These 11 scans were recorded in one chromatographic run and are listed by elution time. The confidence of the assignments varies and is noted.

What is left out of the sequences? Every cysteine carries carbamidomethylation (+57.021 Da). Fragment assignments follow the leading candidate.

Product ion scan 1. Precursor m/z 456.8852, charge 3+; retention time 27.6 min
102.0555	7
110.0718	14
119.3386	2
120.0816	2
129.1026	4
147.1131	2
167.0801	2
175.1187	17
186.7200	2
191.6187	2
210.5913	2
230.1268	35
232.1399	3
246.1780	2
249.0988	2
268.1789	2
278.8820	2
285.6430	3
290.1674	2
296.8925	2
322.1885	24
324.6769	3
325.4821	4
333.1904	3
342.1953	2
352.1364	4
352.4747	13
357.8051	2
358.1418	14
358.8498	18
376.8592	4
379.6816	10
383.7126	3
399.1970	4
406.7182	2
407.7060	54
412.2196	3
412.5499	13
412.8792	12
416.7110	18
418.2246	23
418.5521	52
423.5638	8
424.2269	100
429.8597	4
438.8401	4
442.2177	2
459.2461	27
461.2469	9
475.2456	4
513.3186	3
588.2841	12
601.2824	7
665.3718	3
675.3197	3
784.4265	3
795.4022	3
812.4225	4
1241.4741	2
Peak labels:
mz,ion
175.1187,y1 +R
322.1885,y2 +F
459.2461,y3 +H
230.1268,y3++
588.2841,y4 +E
675.3197,y5 +S
513.3186,b4
442.2177,y3-NH3
285.6430,y4-H2O++
379.6816,y6-H3PO4++
268.1789,b2-NH3
342.1953,b6-H3PO4++
812.4225,b7-H3PO4
406.7182,b7-H3PO4++
475.2456,b8-H3PO4++
424.2269,precursor-H3PO4+++
102.0555,imm E
110.0718,imm H
120.0816,imm F
ID: KRVET(ph)SEHFR
Confidence: fairly confident
Mods: phosphorylation on T5
Intensity explained: 46%
Backbone bonds with an ion: 6 of 9
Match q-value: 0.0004
Protein's organism: Homo sapiens

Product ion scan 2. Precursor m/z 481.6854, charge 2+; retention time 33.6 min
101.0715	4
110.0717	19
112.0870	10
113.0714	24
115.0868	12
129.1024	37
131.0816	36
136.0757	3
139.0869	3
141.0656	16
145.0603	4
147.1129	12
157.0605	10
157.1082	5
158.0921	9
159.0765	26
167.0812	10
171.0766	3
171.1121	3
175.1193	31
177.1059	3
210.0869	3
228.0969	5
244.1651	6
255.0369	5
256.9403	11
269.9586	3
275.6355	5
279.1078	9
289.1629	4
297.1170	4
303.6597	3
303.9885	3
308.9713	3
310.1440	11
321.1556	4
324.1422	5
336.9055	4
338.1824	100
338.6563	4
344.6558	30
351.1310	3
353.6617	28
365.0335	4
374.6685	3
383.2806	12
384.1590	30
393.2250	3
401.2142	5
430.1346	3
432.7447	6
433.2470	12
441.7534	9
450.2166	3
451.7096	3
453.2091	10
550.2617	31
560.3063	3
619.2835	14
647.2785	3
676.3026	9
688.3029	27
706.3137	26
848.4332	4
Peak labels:
mz,ion
175.1193,y1 +R
338.1824,y2 +Y
453.2091,y3 +D
550.2617,y4 +P
275.6355,y4++
159.0765,b2 +GT
157.1082,y1-H2O
158.0921,y1-NH3
321.1556,y2-NH3
619.2835,y5-H3PO4
310.1440,y5-H3PO4++
706.3137,y6-H3PO4
353.6617,y6-H3PO4++
141.0656,b2-H2O
228.0969,b3-H2O
131.0816,a2
255.0369,int(SS(ph))
112.0870,imm R-NH3
136.0757,imm Y
ID: GTSS(ph)PDYR
Confidence: confident
Mods: phosphorylation on S4
Intensity explained: 50%
Backbone bonds with an ion: 5 of 7
Protein's organism: Homo sapiens

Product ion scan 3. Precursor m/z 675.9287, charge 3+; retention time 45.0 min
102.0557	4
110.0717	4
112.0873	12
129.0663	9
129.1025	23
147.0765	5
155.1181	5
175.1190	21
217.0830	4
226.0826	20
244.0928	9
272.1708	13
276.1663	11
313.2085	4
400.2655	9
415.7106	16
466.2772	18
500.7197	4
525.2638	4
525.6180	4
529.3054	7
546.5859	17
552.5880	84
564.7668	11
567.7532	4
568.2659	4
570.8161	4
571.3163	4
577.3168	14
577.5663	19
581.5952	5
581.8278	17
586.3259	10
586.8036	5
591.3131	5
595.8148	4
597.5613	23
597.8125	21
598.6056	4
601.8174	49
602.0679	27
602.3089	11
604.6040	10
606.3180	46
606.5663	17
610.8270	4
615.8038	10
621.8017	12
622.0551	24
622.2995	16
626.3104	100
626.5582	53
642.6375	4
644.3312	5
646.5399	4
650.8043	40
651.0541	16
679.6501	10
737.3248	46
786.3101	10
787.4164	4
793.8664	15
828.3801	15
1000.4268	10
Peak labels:
mz,ion
175.1190,y1 +R
272.1708,y2 +P
400.2655,y3 +K
529.3054,y4 +E
644.3312,y5 +D
786.3101,y13++
828.3801,y7-H3PO4
1000.4268,y9-H3PO4
500.7197,y9-H3PO4++
564.7668,y10-H3PO4++
737.3248,y13-H3PO4++
793.8664,y14-H3PO4++
244.0928,b3-H3PO4
102.0557,imm E
112.0873,imm R-NH3
ID: SS(ph)SISEEKGDS(ph)DDEKPR
Confidence: tentative
Other contenders: S(ph)SSISEEKGDS(ph)DDEKPR - doubtful; SSS(ph)ISEEKGDS(ph)DDEKPR - doubtful
Protein's organism: Homo sapiens

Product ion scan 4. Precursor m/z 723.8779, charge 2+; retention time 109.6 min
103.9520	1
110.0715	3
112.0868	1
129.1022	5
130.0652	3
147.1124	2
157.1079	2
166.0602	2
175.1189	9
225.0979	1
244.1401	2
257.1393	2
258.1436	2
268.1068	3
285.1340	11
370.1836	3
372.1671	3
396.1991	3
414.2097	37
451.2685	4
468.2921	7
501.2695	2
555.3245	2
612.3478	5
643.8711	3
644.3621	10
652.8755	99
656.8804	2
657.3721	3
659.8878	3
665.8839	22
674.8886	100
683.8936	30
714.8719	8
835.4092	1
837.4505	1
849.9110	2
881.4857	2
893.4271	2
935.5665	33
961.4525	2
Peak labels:
mz,ion
175.1189,y1 +R
468.2921,y4 +PPV
555.3245,y5 +S
612.3478,y6 +G
935.5665,y9 +PII
244.1401,b2 +RS
835.4092,b7
157.1079,y1-H2O
451.2685,y4-NH3
414.2097,b4-H3PO4
881.4857,b9-H3PO4
961.4525,b9-H2O
674.8886,precursor-H3PO4++
714.8719,precursor-H2O++
258.1436,int(IGS)
112.0868,imm R-NH3
ID: RSTS(ph)PIIGSPPVR
Confidence: fairly confident
Mods: phosphorylation on S4
Intensity explained: 50%
Backbone bonds with an ion: 6 of 12
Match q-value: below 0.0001
Protein's organism: Homo sapiens

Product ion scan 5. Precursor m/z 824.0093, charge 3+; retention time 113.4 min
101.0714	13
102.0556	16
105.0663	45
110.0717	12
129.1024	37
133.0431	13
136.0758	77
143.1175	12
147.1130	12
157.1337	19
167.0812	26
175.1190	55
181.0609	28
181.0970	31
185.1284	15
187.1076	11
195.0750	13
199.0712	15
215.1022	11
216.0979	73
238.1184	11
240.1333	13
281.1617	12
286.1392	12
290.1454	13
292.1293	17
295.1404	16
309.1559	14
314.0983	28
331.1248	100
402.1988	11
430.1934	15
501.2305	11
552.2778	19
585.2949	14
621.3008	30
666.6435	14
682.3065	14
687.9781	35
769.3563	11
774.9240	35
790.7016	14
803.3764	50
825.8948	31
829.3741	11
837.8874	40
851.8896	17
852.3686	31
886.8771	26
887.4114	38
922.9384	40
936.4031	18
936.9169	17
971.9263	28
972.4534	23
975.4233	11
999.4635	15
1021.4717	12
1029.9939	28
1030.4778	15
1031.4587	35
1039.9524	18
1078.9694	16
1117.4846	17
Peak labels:
mz,ion
175.1190,y1 +R
290.1454,y2 +D
552.2778,y4 +YV
852.3686,y13++
216.0979,b2 +SQ
331.1248,b3 +D
430.1934,b4 +V
501.2305,b5 +A
621.3008,y5-H3PO4
803.3764,y13-H3PO4++
886.8771,y14-H3PO4++
936.4031,y15-H3PO4++
971.9263,y16-H3PO4++
1078.9694,y18-H3PO4++
199.0712,b2-NH3
314.0983,b3-NH3
402.1988,a4
187.1076,int(DV-CO)
215.1022,int(DV)
286.1392,int(DVA)
101.0714,imm Q
133.0431,imm C(cam)
136.0758,imm Y
ID: SQDVAVS(ph)PQQQQCSKS(ph)YVDR
Confidence: leaning
Other contenders: SQDVAVS(ph)PQQQQCS(ph)KSYVDR - doubtful
Protein's organism: Homo sapiens

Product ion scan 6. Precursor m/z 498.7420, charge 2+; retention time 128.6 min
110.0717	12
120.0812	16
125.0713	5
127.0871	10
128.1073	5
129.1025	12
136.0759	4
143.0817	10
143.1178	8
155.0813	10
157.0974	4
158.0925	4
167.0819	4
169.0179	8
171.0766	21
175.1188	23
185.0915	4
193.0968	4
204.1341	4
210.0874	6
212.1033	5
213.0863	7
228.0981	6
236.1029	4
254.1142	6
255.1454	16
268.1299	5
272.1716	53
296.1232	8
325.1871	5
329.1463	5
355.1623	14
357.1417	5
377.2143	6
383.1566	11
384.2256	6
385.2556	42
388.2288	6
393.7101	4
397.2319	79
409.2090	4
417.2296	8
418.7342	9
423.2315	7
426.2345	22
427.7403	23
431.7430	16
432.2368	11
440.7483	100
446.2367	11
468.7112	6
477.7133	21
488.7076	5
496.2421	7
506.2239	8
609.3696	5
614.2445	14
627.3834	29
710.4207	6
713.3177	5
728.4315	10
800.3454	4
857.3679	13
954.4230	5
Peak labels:
mz,ion
175.1188,y1 +R
272.1716,y2 +P
385.2556,y3 +L
627.3834,y5 +EL
728.4315,y6 +T
158.0925,y1-NH3
255.1454,y2-NH3
609.3696,y5-H2O
710.4207,y6-H2O
171.0766,b2-H3PO4
ID: S(ph)TTELLPR
Confidence: leaning
Other contenders: ST(ph)TELLPR - doubtful
Protein's organism: Homo sapiens

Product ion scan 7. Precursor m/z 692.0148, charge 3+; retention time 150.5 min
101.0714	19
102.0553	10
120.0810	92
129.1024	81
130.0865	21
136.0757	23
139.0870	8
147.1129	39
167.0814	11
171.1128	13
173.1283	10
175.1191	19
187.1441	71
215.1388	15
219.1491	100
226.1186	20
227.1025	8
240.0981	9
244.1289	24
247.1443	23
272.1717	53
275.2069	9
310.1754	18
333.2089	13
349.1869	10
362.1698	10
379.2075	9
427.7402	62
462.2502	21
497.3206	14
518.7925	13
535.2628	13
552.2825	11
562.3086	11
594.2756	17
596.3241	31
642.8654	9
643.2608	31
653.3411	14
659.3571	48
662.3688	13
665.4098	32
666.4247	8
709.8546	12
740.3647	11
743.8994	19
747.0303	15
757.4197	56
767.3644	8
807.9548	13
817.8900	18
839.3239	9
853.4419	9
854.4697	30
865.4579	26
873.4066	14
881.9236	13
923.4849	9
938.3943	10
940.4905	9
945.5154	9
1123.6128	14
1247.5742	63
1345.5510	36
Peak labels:
mz,ion
147.1129,y1 +K
275.2069,y2 +K
757.4197,y6
379.2075,y6++
854.4697,y7 +P
427.7402,y7++
247.1443,b2 +FV
362.1698,b3 +D
653.3411,b5 +KY
740.3647,b6 +S
853.4419,b7 +I
940.4905,b8 +S
129.1024,y1-H2O
130.0865,y1-NH3
923.4849,y8-H3PO4
462.2502,y8-H3PO4++
518.7925,y9-H3PO4++
1123.6128,y10-H3PO4
562.3086,y10-H3PO4++
662.3688,y12-H3PO4++
743.8994,y13-H3PO4++
807.9548,y14-H3PO4++
865.4579,y15-H3PO4++
219.1491,a2
659.3571,precursor-H3PO4+++
227.1025,int(PE)
244.1289,int(DK)
101.0714,imm Q
102.0553,imm E
120.0810,imm F
136.0757,imm Y
ID: FVDKYSISLS(ph)PPEQQKK
Confidence: confident
Mods: phosphorylation on S10
Intensity explained: 57%
Backbone bonds with an ion: 10 of 16
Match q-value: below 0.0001
Protein's organism: Homo sapiens

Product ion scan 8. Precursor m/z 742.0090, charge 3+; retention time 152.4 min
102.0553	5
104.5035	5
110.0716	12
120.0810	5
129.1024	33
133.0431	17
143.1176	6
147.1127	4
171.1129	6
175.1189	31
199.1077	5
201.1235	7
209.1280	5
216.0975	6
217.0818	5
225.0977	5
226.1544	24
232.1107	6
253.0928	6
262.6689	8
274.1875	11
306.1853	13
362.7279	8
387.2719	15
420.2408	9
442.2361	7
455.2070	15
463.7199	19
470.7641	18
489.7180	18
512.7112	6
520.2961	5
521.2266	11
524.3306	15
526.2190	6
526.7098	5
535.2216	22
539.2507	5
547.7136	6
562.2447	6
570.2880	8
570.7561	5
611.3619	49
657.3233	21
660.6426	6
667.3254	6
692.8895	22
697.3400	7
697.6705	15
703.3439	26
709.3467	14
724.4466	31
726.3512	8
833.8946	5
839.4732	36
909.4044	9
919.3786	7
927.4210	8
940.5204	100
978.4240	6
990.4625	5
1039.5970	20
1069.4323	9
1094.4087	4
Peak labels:
mz,ion
175.1189,y1 +R
274.1875,y2 +V
387.2719,y3 +L
524.3306,y4 +H
262.6689,y4++
611.3619,y5 +S
306.1853,y5++
724.4466,y6 +I
362.7279,y6++
839.4732,y7 +D
420.2408,y7++
940.5204,y8 +T
470.7641,y8++
1039.5970,y9 +V
520.2961,y9++
226.1544,b2 +KP
570.2880,b6
657.3233,b7 +S
919.3786,b17++
209.1280,b2-NH3
927.4210,b10-H3PO4
709.3467,precursor-H3PO4+++
171.1129,int(PT-CO)
199.1077,int(PT)
201.1235,int(VT)
216.0975,int(GAS)
217.0818,int(TD)
225.0977,int(SH)
110.0716,imm H
133.0431,imm C(cam)
ID: KPTDGASS(ph)SNCVTDISHLVR
Confidence: tentative
Other contenders: KPTDGASSS(ph)NCVTDISHLVR - doubtful; KPTDGAS(ph)SSNCVTDISHLVR - doubtful
Protein's organism: Homo sapiens

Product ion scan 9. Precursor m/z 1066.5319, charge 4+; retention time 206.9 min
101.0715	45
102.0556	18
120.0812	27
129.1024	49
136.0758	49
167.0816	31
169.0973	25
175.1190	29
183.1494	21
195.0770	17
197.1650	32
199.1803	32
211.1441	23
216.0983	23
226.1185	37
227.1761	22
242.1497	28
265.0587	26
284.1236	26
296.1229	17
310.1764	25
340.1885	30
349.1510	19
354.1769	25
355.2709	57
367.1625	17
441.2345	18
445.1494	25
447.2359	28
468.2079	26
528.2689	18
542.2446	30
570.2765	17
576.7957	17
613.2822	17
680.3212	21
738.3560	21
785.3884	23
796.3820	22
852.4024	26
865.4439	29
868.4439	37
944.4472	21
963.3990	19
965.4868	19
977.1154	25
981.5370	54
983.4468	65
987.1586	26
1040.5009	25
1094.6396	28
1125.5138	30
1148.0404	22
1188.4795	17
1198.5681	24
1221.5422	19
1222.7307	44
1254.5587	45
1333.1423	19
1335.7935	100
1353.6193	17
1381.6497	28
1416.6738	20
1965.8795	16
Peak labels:
mz,ion
310.1764,y2 +YK
447.2359,y3 +H
738.3560,y5 +YQ
852.4024,y6 +N
965.4868,y7 +L
1125.5138,y8 +C
1254.5587,y9 +E
1353.6193,y10 +V
1965.8795,y16
983.4468,y16++
355.2709,b3 +KII
1094.6396,b10
1335.7935,b12 +QL
129.1024,y1-H2O
340.1885,int(PLE)
441.2345,int(PTLE)
542.2446,int(PLESD)
570.2765,int(PTLEE)
613.2822,int(PLESDA)
101.0715,imm Q
102.0556,imm E
136.0758,imm Y
ID: KIIPTLEEGLQLPS(ph)PTATSQLPLESDAVECLNYQHYK
Confidence: tentative
Other contenders: KIIPTLEEGLQLPSPTATS(ph)QLPLESDAVECLNYQHYK - doubtful; KIIPTLEEGLQLPSPT(ph)ATSQLPLESDAVECLNYQHYK - doubtful; KIIPTLEEGLQLPSPTAT(ph)SQLPLESDAVECLNYQHYK - doubtful
Protein's organism: Homo sapiens

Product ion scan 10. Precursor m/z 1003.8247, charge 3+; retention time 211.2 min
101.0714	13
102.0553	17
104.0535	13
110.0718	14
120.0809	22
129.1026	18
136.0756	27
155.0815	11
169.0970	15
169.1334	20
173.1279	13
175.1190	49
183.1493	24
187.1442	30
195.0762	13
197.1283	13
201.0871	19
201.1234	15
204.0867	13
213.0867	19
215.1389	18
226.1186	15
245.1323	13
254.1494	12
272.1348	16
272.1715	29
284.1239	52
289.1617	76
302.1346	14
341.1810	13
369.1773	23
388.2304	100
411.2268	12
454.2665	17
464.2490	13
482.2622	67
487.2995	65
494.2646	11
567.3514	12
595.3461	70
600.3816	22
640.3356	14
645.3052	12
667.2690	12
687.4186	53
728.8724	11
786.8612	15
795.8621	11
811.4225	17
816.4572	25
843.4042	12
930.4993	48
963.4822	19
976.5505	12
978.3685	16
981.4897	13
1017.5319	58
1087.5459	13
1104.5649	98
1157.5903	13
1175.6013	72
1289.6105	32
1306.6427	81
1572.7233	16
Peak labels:
mz,ion
175.1190,y1 +R
289.1617,y2 +N
388.2304,y3 +V
487.2995,y4 +V
600.3816,y5 +L
687.4186,y6 +S
816.4572,y7 +E
930.4993,y8 +N
1017.5319,y9 +S
1104.5649,y10 +S
1175.6013,y11 +A
1306.6427,y12 +M
482.2622,b5
595.3461,b6 +I
811.4225,b8 +SE
1289.6105,b12
272.1348,y2-NH3
1087.5459,y10-NH3
1157.5903,y11-H2O
645.3052,y12-NH3++
464.2490,b5-H2O
981.4897,b10-H3PO4
1572.7233,b15-H2O
201.1234,a2
454.2665,a5
567.3514,a6
155.0815,int(GP)
169.1334,int(PV-CO)
187.1442,int(TI-CO)
197.1283,int(PV)
201.0871,int(AE)
215.1389,int(TI)
245.1323,int(IM)
254.1494,int(GPV)
284.1239,int(AET-H2O)
302.1346,int(AET)
369.1773,int(DGPV)
411.2268,int(PIAE)
102.0553,imm E
104.0535,imm M
ID: IDGPVISEST(ph)PIAETIMASSNESLVVNR
Confidence: tentative
Other contenders: IDGPVISES(ph)TPIAETIMASSNESLVVNR - doubtful
Protein's organism: Homo sapiens

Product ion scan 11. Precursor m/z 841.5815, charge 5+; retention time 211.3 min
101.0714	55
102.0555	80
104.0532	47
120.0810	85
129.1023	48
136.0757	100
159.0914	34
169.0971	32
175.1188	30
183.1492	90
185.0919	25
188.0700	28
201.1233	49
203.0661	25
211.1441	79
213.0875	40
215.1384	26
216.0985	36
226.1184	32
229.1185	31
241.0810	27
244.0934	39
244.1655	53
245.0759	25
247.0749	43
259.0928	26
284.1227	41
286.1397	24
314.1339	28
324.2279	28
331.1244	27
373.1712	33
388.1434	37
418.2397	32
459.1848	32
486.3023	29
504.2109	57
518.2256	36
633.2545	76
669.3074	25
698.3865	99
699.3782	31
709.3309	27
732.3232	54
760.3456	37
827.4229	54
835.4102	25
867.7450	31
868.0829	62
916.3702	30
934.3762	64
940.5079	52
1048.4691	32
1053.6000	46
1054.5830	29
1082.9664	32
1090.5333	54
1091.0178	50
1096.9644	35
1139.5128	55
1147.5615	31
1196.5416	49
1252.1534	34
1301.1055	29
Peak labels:
mz,ion
244.1655,y2 +PK
486.3023,y4 +KN
698.3865,y6 +PD
827.4229,y7 +E
940.5079,y8 +L
1053.6000,y9 +I
1048.4691,y17++
247.0749,b2 +MD
504.2109,b5 +TGV
633.2545,b6 +E
732.3232,b7 +V
934.3762,b9 +SD
129.1023,y1-H2O
1082.9664,y18-H3PO4++
1139.5128,y19-H3PO4++
916.3702,b9-H2O
284.1227,int(DAP)
286.1397,int(GVE)
324.2279,int(PII)
331.1244,int(SQD)
373.1712,int(DTGV)
388.1434,int(GSQD)
101.0714,imm Q
102.0555,imm E
104.0532,imm M
ID: MDTGVEVSDIGSQDAPIILS(ph)DS(ph)EEEEMIILEPDKNPK
Confidence: fairly confident
Mods: phosphorylation on S20 and phosphorylation on S22
Intensity explained: 44%
Backbone bonds with an ion: 12 of 36
Protein's organism: Homo sapiens

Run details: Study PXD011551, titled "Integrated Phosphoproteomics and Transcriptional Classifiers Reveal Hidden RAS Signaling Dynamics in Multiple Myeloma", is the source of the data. Source organism: Homo sapiens. The sample: health: multiple myeloma; strain: MM.1S; extract: phosphopeptide enrichment (Fe3+-IMAC). Digestion: trypsin. Measured on Q Exactive Plus (HCD).